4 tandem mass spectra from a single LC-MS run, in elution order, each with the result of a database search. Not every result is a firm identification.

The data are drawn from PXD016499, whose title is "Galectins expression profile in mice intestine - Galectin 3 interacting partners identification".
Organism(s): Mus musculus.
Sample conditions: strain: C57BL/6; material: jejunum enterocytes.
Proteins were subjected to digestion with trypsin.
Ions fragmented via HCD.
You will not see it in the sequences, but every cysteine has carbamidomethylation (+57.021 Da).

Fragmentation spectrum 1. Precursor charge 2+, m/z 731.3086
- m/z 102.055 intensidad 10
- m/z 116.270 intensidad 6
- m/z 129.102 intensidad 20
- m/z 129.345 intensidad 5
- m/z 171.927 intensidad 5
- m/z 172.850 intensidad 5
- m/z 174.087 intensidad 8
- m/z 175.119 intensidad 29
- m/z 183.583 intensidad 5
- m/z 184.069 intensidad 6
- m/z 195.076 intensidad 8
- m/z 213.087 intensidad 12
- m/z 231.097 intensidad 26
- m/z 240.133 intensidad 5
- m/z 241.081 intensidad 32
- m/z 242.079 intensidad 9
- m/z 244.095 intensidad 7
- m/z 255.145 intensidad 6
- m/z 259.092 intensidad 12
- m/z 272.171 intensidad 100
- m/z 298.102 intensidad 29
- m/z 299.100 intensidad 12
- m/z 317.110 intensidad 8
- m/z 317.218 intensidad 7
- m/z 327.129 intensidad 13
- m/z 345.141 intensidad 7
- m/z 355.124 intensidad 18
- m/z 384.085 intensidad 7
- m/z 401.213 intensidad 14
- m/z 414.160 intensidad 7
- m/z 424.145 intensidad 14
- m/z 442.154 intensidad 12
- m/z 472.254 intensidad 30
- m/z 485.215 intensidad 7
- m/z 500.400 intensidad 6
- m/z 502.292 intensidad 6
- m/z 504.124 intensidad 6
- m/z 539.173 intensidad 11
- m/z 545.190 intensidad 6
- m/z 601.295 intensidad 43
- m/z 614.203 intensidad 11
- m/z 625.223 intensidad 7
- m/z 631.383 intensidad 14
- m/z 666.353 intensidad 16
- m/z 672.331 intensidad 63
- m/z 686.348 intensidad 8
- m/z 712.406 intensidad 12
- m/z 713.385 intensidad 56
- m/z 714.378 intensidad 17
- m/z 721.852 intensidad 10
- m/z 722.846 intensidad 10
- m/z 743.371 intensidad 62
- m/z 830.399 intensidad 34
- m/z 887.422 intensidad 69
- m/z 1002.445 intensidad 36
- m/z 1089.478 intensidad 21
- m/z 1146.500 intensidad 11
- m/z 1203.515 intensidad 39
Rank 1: EEGGSDGSAAEAEPR
ID confidence: confident, 99%
Other contenders: -
Labelled peaks:
- m/z 102.055 intensidad 10 "a1"
- m/z 116.270 intensidad 6 "none"
- m/z 129.102 intensidad 20 "none"
- m/z 129.345 intensidad 5 "none"
- m/z 171.927 intensidad 5 "none"
- m/z 172.850 intensidad 5 "none"
- m/z 174.087 intensidad 8 "none"
- m/z 175.119 intensidad 29 "y1"
- m/z 183.583 intensidad 5 "none"
- m/z 184.069 intensidad 6 "none"
- m/z 195.076 intensidad 8 "none"
- m/z 213.087 intensidad 12 "none"
- m/z 231.097 intensidad 26 "a2"
- m/z 240.133 intensidad 5 "none"
- m/z 241.081 intensidad 32 "b2-H2O"
- m/z 242.079 intensidad 9 "none"
- m/z 244.095 intensidad 7 "int(EGG)"
- m/z 255.145 intensidad 6 "y2-NH3"
- m/z 259.092 intensidad 12 "b2"
- m/z 272.171 intensidad 100 "y2"
- m/z 298.102 intensidad 29 "b3-H2O"
- m/z 299.100 intensidad 12 "none"
- m/z 317.110 intensidad 8 "int(GGSD)"
- m/z 317.218 intensidad 7 "none"
- m/z 327.129 intensidad 13 "none"
- m/z 345.141 intensidad 7 "none"
- m/z 355.124 intensidad 18 "b4-H2O"
- m/z 384.085 intensidad 7 "none"
- m/z 401.213 intensidad 14 "y3"
- m/z 414.160 intensidad 7 "none"
- m/z 424.145 intensidad 14 "none"
- m/z 442.154 intensidad 12 "b5-H2O"
- m/z 472.254 intensidad 30 "y4"
- m/z 485.215 intensidad 7 "none"
- m/z 500.400 intensidad 6 "none"
- m/z 502.292 intensidad 6 "none"
- m/z 504.124 intensidad 6 "none"
- m/z 539.173 intensidad 11 "none"
- m/z 545.190 intensidad 6 "none"
- m/z 601.295 intensidad 43 "y5"
- m/z 614.203 intensidad 11 "b7-H2O"
- m/z 625.223 intensidad 7 "none"
- m/z 631.383 intensidad 14 "none"
- m/z 666.353 intensidad 16 "none"
- m/z 672.331 intensidad 63 "y6"
- m/z 686.348 intensidad 8 "none"
- m/z 712.406 intensidad 12 "none"
- m/z 713.385 intensidad 56 "none"
- m/z 714.378 intensidad 17 "none"
- m/z 721.852 intensidad 10 "none"
- m/z 722.846 intensidad 10 "none"
- m/z 743.371 intensidad 62 "y7"
- m/z 830.399 intensidad 34 "y8"
- m/z 887.422 intensidad 69 "y9"
- m/z 1002.445 intensidad 36 "y10"
- m/z 1089.478 intensidad 21 "y11"
- m/z 1146.500 intensidad 11 "y12"
- m/z 1203.515 intensidad 39 "y13"

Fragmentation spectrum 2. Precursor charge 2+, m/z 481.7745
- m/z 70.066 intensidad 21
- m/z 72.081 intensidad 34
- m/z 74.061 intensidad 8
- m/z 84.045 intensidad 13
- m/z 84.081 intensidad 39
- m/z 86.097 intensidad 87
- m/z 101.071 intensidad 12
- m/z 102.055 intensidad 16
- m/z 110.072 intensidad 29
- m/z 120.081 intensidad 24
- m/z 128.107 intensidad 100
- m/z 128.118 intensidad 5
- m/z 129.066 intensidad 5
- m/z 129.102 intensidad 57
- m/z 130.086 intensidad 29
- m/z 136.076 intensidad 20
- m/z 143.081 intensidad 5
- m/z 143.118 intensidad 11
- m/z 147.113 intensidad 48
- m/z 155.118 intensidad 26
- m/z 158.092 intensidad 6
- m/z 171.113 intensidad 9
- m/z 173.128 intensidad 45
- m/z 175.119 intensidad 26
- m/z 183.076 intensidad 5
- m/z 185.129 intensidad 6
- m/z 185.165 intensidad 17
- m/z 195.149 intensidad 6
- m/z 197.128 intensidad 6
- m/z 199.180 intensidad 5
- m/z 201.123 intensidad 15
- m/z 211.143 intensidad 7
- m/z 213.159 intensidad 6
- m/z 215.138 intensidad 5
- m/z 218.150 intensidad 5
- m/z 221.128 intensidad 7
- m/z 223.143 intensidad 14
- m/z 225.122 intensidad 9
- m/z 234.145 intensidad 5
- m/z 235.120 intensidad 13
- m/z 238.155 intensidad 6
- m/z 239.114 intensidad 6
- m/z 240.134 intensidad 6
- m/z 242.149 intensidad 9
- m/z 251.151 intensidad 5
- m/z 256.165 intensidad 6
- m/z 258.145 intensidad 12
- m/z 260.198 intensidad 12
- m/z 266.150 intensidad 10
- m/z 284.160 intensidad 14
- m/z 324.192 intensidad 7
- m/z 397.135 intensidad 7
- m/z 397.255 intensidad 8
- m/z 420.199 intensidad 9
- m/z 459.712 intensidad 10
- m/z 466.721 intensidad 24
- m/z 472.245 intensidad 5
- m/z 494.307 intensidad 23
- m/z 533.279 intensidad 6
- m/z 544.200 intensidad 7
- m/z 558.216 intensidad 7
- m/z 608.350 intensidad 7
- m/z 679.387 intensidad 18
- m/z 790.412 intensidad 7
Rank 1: (+42.01)-LQANPHLK
ID confidence: fairly confident, 90%
Other contenders: -
Labelled peaks:
- m/z 70.066 intensidad 21 "imm. P"
- m/z 72.081 intensidad 34 "none"
- m/z 74.061 intensidad 8 "none"
- m/z 84.045 intensidad 13 "imm. Q-NH3"
- m/z 84.081 intensidad 39 "imm. K-NH3"
- m/z 86.097 intensidad 87 "imm. L/I"
- m/z 101.071 intensidad 12 "imm. Q"
- m/z 102.055 intensidad 16 "none"
- m/z 110.072 intensidad 29 "imm. H"
- m/z 120.081 intensidad 24 "none"
- m/z 128.107 intensidad 100 "a1"
- m/z 128.118 intensidad 5 "none"
- m/z 129.066 intensidad 5 "none"
- m/z 129.102 intensidad 57 "y1-H2O"
- m/z 130.086 intensidad 29 "y1-NH3"
- m/z 136.076 intensidad 20 "none"
- m/z 143.081 intensidad 5 "none"
- m/z 143.118 intensidad 11 "none"
- m/z 147.113 intensidad 48 "y1"
- m/z 155.118 intensidad 26 "none"
- m/z 158.092 intensidad 6 "none"
- m/z 171.113 intensidad 9 "none"
- m/z 173.128 intensidad 45 "none"
- m/z 175.119 intensidad 26 "none"
- m/z 183.076 intensidad 5 "none"
- m/z 185.129 intensidad 6 "none"
- m/z 185.165 intensidad 17 "none"
- m/z 195.149 intensidad 6 "none"
- m/z 197.128 intensidad 6 "none"
- m/z 199.180 intensidad 5 "none"
- m/z 201.123 intensidad 15 "none"
- m/z 211.143 intensidad 7 "none"
- m/z 213.159 intensidad 6 "none"
- m/z 215.138 intensidad 5 "none"
- m/z 218.150 intensidad 5 "none"
- m/z 221.128 intensidad 7 "none"
- m/z 223.143 intensidad 14 "none"
- m/z 225.122 intensidad 9 "none"
- m/z 234.145 intensidad 5 "none"
- m/z 235.120 intensidad 13 "int(PH)"
- m/z 238.155 intensidad 6 "none"
- m/z 239.114 intensidad 6 "none"
- m/z 240.134 intensidad 6 "none"
- m/z 242.149 intensidad 9 "none"
- m/z 251.151 intensidad 5 "int(HL)"
- m/z 256.165 intensidad 6 "a2"
- m/z 258.145 intensidad 12 "none"
- m/z 260.198 intensidad 12 "y2"
- m/z 266.150 intensidad 10 "b2-H2O"
- m/z 284.160 intensidad 14 "b2"
- m/z 324.192 intensidad 7 "none"
- m/z 397.135 intensidad 7 "none"
- m/z 397.255 intensidad 8 "y3"
- m/z 420.199 intensidad 9 "int(ANPH)"
- m/z 459.712 intensidad 10 "none"
- m/z 466.721 intensidad 24 "none"
- m/z 472.245 intensidad 5 "none"
- m/z 494.307 intensidad 23 "y4"
- m/z 533.279 intensidad 6 "none"
- m/z 544.200 intensidad 7 "none"
- m/z 558.216 intensidad 7 "none"
- m/z 608.350 intensidad 7 "y5"
- m/z 679.387 intensidad 18 "y6"
- m/z 790.412 intensidad 7 "y7-NH3"

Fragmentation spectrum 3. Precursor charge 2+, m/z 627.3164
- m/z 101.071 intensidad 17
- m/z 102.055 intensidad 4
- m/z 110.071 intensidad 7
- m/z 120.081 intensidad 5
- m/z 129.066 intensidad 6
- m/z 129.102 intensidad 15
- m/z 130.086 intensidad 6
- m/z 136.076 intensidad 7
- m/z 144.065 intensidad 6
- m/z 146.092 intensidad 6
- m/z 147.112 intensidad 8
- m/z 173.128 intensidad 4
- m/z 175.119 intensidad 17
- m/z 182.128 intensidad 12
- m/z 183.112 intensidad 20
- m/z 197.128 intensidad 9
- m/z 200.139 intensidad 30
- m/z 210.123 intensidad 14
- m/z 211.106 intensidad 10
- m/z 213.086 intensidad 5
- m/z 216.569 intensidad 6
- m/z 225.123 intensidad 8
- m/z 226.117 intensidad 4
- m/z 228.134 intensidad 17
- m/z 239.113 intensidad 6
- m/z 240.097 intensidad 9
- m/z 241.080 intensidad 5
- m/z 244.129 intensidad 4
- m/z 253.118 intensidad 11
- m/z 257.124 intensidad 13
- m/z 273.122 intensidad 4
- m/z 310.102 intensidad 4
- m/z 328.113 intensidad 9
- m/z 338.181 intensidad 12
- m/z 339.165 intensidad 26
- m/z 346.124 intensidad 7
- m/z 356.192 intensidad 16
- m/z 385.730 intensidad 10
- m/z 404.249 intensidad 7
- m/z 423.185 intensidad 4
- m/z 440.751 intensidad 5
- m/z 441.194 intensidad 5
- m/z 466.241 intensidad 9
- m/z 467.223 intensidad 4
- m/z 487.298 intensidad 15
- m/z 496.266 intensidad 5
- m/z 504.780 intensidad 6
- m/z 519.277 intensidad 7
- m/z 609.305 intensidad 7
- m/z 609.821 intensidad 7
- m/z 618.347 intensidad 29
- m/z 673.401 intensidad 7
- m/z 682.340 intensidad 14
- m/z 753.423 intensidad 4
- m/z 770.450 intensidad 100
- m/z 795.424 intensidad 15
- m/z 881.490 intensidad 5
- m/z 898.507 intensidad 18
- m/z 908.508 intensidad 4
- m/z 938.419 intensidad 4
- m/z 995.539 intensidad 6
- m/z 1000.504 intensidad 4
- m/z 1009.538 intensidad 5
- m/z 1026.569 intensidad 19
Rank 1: (+42.01)-ESSLLYDKEK
ID confidence: leaning, 80%
Other contenders: -
Labelled peaks:
- m/z 101.071 intensidad 17 "none"
- m/z 102.055 intensidad 4 "imm. E"
- m/z 110.071 intensidad 7 "none"
- m/z 120.081 intensidad 5 "none"
- m/z 129.066 intensidad 6 "none"
- m/z 129.102 intensidad 15 "y1-H2O"
- m/z 130.086 intensidad 6 "y1-NH3"
- m/z 136.076 intensidad 7 "imm. Y"
- m/z 144.065 intensidad 6 "a1"
- m/z 146.092 intensidad 6 "none"
- m/z 147.112 intensidad 8 "y1"
- m/z 173.128 intensidad 4 "none"
- m/z 175.119 intensidad 17 "none"
- m/z 182.128 intensidad 12 "none"
- m/z 183.112 intensidad 20 "none"
- m/z 197.128 intensidad 9 "none"
- m/z 200.139 intensidad 30 "none"
- m/z 210.123 intensidad 14 "none"
- m/z 211.106 intensidad 10 "none"
- m/z 213.086 intensidad 5 "none"
- m/z 216.569 intensidad 6 "none"
- m/z 225.123 intensidad 8 "none"
- m/z 226.117 intensidad 4 "none"
- m/z 228.134 intensidad 17 "none"
- m/z 239.113 intensidad 6 "none"
- m/z 240.097 intensidad 9 "none"
- m/z 241.080 intensidad 5 "b2-H2O"
- m/z 244.129 intensidad 4 "none"
- m/z 253.118 intensidad 11 "none"
- m/z 257.124 intensidad 13 "none"
- m/z 273.122 intensidad 4 "none"
- m/z 310.102 intensidad 4 "none"
- m/z 328.113 intensidad 9 "b3-H2O"
- m/z 338.181 intensidad 12 "none"
- m/z 339.165 intensidad 26 "none"
- m/z 346.124 intensidad 7 "b3"
- m/z 356.192 intensidad 16 "none"
- m/z 385.730 intensidad 10 "none"
- m/z 404.249 intensidad 7 "y3"
- m/z 423.185 intensidad 4 "none"
- m/z 440.751 intensidad 5 "none"
- m/z 441.194 intensidad 5 "b4-H2O"
- m/z 466.241 intensidad 9 "none"
- m/z 467.223 intensidad 4 "none"
- m/z 487.298 intensidad 15 "none"
- m/z 496.266 intensidad 5 "none"
- m/z 504.780 intensidad 6 "none"
- m/z 519.277 intensidad 7 "y4"
- m/z 609.305 intensidad 7 "none"
- m/z 609.821 intensidad 7 "none"
- m/z 618.347 intensidad 29 "none"
- m/z 673.401 intensidad 7 "none"
- m/z 682.340 intensidad 14 "y5"
- m/z 753.423 intensidad 4 "none"
- m/z 770.450 intensidad 100 "none"
- m/z 795.424 intensidad 15 "y6"
- m/z 881.490 intensidad 5 "none"
- m/z 898.507 intensidad 18 "none"
- m/z 908.508 intensidad 4 "y7"
- m/z 938.419 intensidad 4 "none"
- m/z 995.539 intensidad 6 "y8"
- m/z 1000.504 intensidad 4 "none"
- m/z 1009.538 intensidad 5 "none"
- m/z 1026.569 intensidad 19 "none"

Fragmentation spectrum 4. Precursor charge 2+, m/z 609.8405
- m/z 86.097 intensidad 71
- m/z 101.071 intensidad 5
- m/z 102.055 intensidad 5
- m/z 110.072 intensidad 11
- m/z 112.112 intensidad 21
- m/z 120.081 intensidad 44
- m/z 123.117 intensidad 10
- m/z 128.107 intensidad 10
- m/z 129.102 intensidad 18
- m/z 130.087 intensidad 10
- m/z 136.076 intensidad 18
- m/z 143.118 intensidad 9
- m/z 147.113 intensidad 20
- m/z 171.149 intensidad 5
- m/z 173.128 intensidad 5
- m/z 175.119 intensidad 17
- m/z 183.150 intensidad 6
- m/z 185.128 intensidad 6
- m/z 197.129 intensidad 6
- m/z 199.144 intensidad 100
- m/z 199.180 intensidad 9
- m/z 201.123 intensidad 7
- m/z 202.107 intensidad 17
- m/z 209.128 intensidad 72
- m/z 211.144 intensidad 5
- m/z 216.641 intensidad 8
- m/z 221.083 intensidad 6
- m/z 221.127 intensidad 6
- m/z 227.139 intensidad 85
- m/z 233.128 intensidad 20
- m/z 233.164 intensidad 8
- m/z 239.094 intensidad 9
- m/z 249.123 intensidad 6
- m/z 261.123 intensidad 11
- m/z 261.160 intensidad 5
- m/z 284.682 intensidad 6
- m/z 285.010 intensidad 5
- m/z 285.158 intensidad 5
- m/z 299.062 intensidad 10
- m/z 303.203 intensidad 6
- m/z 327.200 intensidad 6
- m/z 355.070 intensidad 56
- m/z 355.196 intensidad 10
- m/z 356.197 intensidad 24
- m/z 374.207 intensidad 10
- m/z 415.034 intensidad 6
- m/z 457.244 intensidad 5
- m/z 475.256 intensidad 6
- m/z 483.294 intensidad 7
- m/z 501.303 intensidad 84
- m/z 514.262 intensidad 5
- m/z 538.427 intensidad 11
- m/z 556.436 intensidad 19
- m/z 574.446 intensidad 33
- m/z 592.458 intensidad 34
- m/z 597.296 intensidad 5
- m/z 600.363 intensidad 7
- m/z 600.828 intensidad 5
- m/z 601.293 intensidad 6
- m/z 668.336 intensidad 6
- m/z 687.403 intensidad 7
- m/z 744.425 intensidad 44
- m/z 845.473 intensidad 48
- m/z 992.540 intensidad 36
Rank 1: (+26.02)-ISFTGSVPTGVK
ID confidence: fairly confident, 85%
Other contenders: -
Labelled peaks:
- m/z 86.097 intensidad 71 "imm. L/I"
- m/z 101.071 intensidad 5 "none"
- m/z 102.055 intensidad 5 "none"
- m/z 110.072 intensidad 11 "none"
- m/z 112.112 intensidad 21 "a1"
- m/z 120.081 intensidad 44 "imm. F"
- m/z 123.117 intensidad 10 "none"
- m/z 128.107 intensidad 10 "none"
- m/z 129.102 intensidad 18 "y1-H2O"
- m/z 130.087 intensidad 10 "y1-NH3"
- m/z 136.076 intensidad 18 "none"
- m/z 143.118 intensidad 9 "none"
- m/z 147.113 intensidad 20 "y1"
- m/z 171.149 intensidad 5 "none"
- m/z 173.128 intensidad 5 "none"
- m/z 175.119 intensidad 17 "none"
- m/z 183.150 intensidad 6 "none"
- m/z 185.128 intensidad 6 "none"
- m/z 197.129 intensidad 6 "int(VP)"
- m/z 199.144 intensidad 100 "a2"
- m/z 199.180 intensidad 9 "none"
- m/z 201.123 intensidad 7 "none"
- m/z 202.107 intensidad 17 "none"
- m/z 209.128 intensidad 72 "b2-H2O"
- m/z 211.144 intensidad 5 "none"
- m/z 216.641 intensidad 8 "none"
- m/z 221.083 intensidad 6 "none"
- m/z 221.127 intensidad 6 "int(FT-CO)"
- m/z 227.139 intensidad 85 "b2"
- m/z 233.128 intensidad 20 "none"
- m/z 233.164 intensidad 8 "none"
- m/z 239.094 intensidad 9 "none"
- m/z 249.123 intensidad 6 "int(FT)"
- m/z 261.123 intensidad 11 "none"
- m/z 261.160 intensidad 5 "none"
- m/z 284.682 intensidad 6 "none"
- m/z 285.010 intensidad 5 "none"
- m/z 285.158 intensidad 5 "none"
- m/z 299.062 intensidad 10 "none"
- m/z 303.203 intensidad 6 "y3"
- m/z 327.200 intensidad 6 "none"
- m/z 355.070 intensidad 56 "none"
- m/z 355.196 intensidad 10 "int(VPTG)"
- m/z 356.197 intensidad 24 "b3-H2O"
- m/z 374.207 intensidad 10 "b3"
- m/z 415.034 intensidad 6 "none"
- m/z 457.244 intensidad 5 "b4-H2O"
- m/z 475.256 intensidad 6 "b4"
- m/z 483.294 intensidad 7 "y5-H2O"
- m/z 501.303 intensidad 84 "y5"
- m/z 514.262 intensidad 5 "b5-H2O"
- m/z 538.427 intensidad 11 "none"
- m/z 556.436 intensidad 19 "none"
- m/z 574.446 intensidad 33 "none"
- m/z 592.458 intensidad 34 "none"
- m/z 597.296 intensidad 5 "none"
- m/z 600.363 intensidad 7 "none"
- m/z 600.828 intensidad 5 "none"
- m/z 601.293 intensidad 6 "b6-H2O"
- m/z 668.336 intensidad 6 "none"
- m/z 687.403 intensidad 7 "y7"
- m/z 744.425 intensidad 44 "y8"
- m/z 845.473 intensidad 48 "y9"
- m/z 992.540 intensidad 36 "y10"